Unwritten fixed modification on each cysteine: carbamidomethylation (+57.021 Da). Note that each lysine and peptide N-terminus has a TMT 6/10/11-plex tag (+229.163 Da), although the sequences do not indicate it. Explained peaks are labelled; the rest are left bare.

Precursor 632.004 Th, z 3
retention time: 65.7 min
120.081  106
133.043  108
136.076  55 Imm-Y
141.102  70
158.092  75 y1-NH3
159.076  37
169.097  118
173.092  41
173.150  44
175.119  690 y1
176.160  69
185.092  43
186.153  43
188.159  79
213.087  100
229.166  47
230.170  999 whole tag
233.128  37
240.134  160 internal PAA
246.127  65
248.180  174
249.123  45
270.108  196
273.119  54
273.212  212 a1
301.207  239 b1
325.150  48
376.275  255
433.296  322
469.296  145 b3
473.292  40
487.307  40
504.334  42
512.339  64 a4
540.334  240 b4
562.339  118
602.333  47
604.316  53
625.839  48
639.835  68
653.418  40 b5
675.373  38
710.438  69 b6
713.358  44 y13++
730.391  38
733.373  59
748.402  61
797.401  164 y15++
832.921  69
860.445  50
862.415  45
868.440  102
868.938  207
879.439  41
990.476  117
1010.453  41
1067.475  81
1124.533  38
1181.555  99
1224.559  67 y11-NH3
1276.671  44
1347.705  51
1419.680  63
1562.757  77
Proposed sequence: APAAIGPYSQAVQVDR with a sodium ion in place of a proton (+21.982 Da); the site is not settled
Assignment confidence: 40%
Alternative assignments: nothing close

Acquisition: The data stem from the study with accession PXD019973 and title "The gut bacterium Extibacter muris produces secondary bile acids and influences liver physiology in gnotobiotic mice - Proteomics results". Sample source (organism): Mus musculus. The sample: material: liver. Enzymatic digestion was performed using trypsin. Data acquired on Q Exactive HF.